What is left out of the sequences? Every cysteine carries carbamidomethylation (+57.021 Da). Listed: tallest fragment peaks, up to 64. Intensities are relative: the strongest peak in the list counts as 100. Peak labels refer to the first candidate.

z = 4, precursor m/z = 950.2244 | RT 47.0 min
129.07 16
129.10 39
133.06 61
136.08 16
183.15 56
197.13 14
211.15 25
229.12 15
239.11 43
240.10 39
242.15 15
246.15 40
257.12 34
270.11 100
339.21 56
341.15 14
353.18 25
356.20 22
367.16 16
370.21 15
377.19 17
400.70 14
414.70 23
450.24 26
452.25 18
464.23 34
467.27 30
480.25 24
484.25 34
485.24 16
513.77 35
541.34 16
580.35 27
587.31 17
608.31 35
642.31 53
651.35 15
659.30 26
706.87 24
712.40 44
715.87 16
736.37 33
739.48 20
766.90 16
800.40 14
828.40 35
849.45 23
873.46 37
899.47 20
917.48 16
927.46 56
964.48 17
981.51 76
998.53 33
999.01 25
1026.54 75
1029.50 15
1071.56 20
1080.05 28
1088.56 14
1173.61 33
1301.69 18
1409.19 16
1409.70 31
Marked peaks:
* 133.06 = y1 +N
* 246.15 = y2 +L
* 712.40 = y6
* 981.51 = y9 +PGD
* 377.19 = b3 +GYR
* 642.31 = b5 +QH
* 828.40 = b6 +W
* 414.70 = b6^2
* 927.46 = b7 +V
* 464.23 = b7^2
* 1026.54 = b8 +V
* 513.77 = b8^2
* 1173.61 = b9 +F
* 587.31 = b9^2
* 1301.69 = b10 +K
* 651.35 = b10^2
* 715.87 = b11^2 +E
* 873.46 = b14^2 +TTL
* 998.53 = b16^2 +SY
* 1080.05 = b17^2 +Y
* 1409.19 = b23^2
* 1029.50 = b26^3 +PGD
* 229.12 = y2-NH3
* 356.20 = y3-H2O
* 484.25 = y4-H2O
* 485.24 = y4-NH3
* 964.48 = y9-NH3
* 706.87 = b11-H2O^2
* 800.40 = a6
* 899.47 = a7
* 183.15 = int. PI-CO
* 211.15 = int. PI
* 242.15 = int. IQ
* 257.12 = int. QQ
* 270.11 = int. PGD
* 339.21 = int. PIQ
* 341.15 = int. APGD
* 367.16 = int. PGDP
* 370.21 = int. IQQ
* 480.25 = int. PGDPI
* 580.35 = int. PIQQL
* 608.31 = int. RQHW
* 136.08 = imm Y
Candidate peptides:
* GYRQHWVVFKETTLSYYKSQDEAPGDPIQQLN, probability 90%
Modifications: none; Formula: C172H253N45O53; Calculated mass: 3796.8485 Da; Share of listed intensity explained: 73%; From protein: Fermitin family homolog 3 (FERMT3, Q86UX7); Residues: 372-403; Measured neutral mass: 3796.868 Da

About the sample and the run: Taxon: Homo sapiens. The technique used to fragment the peptides was HCD.